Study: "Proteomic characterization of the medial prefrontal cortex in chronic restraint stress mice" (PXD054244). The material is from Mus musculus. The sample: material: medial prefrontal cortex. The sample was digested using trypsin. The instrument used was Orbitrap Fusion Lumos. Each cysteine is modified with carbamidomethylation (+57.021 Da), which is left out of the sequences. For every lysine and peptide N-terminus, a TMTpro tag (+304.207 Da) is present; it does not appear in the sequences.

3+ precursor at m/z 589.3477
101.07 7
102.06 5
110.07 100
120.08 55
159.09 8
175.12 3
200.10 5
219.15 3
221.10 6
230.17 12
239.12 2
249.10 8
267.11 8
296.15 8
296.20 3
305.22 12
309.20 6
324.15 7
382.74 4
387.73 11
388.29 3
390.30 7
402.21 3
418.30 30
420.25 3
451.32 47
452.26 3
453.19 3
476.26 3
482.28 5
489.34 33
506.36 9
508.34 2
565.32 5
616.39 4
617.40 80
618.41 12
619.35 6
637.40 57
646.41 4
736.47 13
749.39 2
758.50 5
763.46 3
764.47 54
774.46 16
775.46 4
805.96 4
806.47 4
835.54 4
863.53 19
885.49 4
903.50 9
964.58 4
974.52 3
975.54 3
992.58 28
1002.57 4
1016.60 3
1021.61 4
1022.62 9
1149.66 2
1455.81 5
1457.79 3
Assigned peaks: 451.32 -> y1 | 637.40 -> y2 | 774.46 -> y3 | 387.73 -> y3 2+ | 903.50 -> y4 | 452.26 -> y4 2+ | 1002.57 -> y5 | 418.30 -> b1 | 489.34 -> b2 | 617.40 -> b3 | 764.47 -> b4 | 863.53 -> b5 | 992.58 -> b6 | 565.32 -> b7 2+ | 885.49 -> y4-H2O | 975.54 -> b6-NH3 | 736.47 -> a4 | 835.54 -> a5 | 964.58 -> a6 | 200.10 -> AQ internal | 239.12 -> EH-CO internal | 249.10 -> EH-H2O internal | 267.11 -> EH internal | 296.15 -> HW-CO internal | 324.15 -> HW internal | 453.19 -> EHW internal | 101.07 -> Q immonium | 102.06 -> E immonium | 110.07 -> H immonium | 120.08 -> F immonium | 159.09 -> W immonium | 305.22 -> whole tag
Putative peptide: LAQFVEHWK
Confidence: confident
Also possible: none close
Elemental formula: C72[13C]14H130N16[15N]4O19
Calculated monoisotopic mass: 1765.0172 Da
Share of listed intensity explained: 81%
Precursor neutral mass: 1765.021 Da